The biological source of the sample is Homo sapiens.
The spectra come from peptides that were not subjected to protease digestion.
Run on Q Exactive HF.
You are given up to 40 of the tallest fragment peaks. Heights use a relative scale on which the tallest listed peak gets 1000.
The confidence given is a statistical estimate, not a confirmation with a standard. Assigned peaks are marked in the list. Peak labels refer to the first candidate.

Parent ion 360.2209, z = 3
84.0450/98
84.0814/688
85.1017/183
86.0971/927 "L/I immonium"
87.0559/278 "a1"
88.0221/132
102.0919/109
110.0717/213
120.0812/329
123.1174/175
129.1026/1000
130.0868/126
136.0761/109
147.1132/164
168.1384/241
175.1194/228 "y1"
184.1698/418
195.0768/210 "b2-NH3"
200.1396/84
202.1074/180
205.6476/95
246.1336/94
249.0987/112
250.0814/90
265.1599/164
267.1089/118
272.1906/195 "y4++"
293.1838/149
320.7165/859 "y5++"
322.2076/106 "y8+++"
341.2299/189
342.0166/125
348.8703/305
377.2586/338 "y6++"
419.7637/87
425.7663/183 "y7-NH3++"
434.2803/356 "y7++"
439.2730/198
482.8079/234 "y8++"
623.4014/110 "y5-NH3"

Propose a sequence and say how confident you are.
NPNLPRLVR
Confidence: 99%